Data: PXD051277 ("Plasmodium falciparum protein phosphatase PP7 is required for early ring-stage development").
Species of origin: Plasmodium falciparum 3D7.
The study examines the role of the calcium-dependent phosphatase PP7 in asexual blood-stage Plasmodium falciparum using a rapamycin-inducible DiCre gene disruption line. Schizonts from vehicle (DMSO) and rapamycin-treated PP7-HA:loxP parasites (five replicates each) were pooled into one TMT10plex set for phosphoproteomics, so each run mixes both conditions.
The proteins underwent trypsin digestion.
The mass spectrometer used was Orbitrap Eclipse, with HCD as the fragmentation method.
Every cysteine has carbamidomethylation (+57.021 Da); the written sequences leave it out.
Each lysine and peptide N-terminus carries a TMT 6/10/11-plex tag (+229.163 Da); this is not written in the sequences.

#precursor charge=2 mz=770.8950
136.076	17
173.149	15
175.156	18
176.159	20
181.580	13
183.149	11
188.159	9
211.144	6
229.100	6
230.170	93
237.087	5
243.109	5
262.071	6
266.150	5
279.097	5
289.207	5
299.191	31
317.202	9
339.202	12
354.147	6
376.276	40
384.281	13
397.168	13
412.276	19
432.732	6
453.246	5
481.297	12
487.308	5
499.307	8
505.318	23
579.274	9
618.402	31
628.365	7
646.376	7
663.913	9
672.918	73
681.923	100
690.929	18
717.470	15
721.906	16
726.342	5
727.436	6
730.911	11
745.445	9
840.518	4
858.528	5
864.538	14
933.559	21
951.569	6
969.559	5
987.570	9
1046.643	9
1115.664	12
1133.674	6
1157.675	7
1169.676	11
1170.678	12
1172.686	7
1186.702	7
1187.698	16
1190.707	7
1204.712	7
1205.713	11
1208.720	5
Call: S(+79.97)IS(+79.97)FVLEK
Estimated confidence: 99%
Other candidates: nothing close
Modified residues: phosphorylation on S1 and phosphorylation on S3
Monoisotopic mass: 1539.7757 Da
Error: -0.1 ppm
Explained intensity: 33%
Cleavages seen: 6 of 7
Organism: Plasmodium falciparum
Measured neutral mass: 1539.775 Da
Fragment ions:
whole tag	230.170
y1	376.276
b1	397.168
b2-H3PO4	412.276
y2-H2O	487.308
y2	505.318
b3-H3PO4	579.274
y3	618.402
y4	717.470
parent-H3PO4^2	721.906
b4-H3PO4	726.342
y5	864.538
y6-H3PO4	933.559
y7-H3PO4	1046.643